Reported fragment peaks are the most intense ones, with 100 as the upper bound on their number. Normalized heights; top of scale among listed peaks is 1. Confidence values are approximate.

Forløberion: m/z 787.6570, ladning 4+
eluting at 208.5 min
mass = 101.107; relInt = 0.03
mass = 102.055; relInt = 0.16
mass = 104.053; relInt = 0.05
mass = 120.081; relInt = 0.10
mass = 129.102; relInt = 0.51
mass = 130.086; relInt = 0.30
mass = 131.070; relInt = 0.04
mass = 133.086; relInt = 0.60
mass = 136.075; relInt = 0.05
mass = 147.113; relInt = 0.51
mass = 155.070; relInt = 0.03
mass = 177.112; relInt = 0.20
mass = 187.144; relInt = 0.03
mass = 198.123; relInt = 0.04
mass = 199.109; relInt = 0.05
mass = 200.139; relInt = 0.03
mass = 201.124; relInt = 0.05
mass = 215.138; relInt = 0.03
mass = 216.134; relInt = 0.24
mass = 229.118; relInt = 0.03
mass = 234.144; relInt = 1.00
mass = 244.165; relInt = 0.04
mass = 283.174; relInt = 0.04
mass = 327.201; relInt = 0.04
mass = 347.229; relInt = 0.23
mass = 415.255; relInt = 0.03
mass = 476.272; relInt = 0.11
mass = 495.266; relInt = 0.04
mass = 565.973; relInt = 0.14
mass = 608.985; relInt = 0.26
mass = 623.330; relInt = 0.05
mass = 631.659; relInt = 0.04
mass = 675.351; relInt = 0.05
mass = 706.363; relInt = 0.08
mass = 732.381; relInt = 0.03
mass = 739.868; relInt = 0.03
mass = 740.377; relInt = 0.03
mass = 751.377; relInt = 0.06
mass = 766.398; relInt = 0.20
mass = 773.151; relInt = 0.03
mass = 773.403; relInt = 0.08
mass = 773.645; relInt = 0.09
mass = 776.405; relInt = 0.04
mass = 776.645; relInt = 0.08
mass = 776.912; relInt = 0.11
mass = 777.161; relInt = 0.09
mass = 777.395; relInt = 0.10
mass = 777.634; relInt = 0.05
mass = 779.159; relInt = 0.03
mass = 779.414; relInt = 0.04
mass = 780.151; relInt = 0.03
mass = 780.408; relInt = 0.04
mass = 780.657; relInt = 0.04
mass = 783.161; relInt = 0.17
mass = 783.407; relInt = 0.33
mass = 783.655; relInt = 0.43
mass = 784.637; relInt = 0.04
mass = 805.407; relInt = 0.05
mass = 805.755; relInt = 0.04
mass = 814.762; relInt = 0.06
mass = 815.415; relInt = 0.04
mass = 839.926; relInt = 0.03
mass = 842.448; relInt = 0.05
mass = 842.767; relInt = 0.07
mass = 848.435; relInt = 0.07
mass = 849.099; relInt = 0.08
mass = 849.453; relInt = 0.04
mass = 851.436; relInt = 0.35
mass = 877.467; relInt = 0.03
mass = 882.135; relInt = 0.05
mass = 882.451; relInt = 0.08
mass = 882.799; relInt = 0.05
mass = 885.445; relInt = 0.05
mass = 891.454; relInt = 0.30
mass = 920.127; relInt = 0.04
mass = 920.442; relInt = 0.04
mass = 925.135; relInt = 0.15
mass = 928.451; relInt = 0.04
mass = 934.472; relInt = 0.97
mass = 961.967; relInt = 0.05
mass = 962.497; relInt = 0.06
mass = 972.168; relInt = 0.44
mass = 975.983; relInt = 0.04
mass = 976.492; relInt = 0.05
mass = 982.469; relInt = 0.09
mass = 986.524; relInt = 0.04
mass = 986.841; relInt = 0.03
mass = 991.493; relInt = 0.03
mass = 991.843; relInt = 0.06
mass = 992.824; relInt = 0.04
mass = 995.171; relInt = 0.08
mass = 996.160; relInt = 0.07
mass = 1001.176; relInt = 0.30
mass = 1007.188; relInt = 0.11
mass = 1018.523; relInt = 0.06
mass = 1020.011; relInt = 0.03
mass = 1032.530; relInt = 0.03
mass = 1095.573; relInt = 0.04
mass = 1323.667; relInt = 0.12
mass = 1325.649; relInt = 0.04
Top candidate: [Gln->pyro-Glu]-QLNRQLDMILDEQRRYVSSLTEEISK
Est. probability: 99%
Mods: cyclisation to pyroglutamate on the N-terminus | Chemical formula: C134H223N39O46S | Theoretical neutral mass: 3146.6030 Da | Precursor error: -1.3 ppm | Intensity explained: 68% | Bonds covered: 14 of 25
Ions assigned:
* 101.107 = immonium K
* 102.055 = immonium E
* 104.053 = immonium M
* 129.102 = y1-H2O
* 130.086 = y1-NH3
* 136.075 = immonium Y
* 147.113 = y1
* 187.144 = int LT-CO
* 201.124 = int SL
* 215.138 = int LT
* 216.134 = y2-H2O
* 229.118 = int LD
* 234.144 = y2
* 347.229 = y3
* 476.272 = y4
* 495.266 = b4
* 565.973 = y14^3
* 608.985 = y15^3
* 623.330 = b5
* 631.659 = b15^3
* 706.363 = y6
* 766.398 = y19^3
* 783.161 = precursor-H2O^4
* 783.407 = precursor-NH3^4
* 783.655 = precursor-NH3^4 isotope
* 814.762 = b20^3
* 839.926 = y14-NH3^2
* 842.448 = y21^3
* 848.435 = b21^3
* 851.436 = b7
* 891.454 = b22^3
* 934.472 = b23^3
* 961.967 = y16-NH3^2
* 972.168 = b24^3
* 976.492 = y9-NH3
* 982.469 = b8
* 1001.176 = b25^3
* 1018.523 = y17-NH3^2
* 1020.011 = b16-NH3^2
* 1095.573 = b9
* 1323.667 = b11

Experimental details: Sample from Homo sapiens. The sample: method: Q Exactive, LC-MS/MS. The digesting enzyme was trypsin. Ions fragmented via HCD.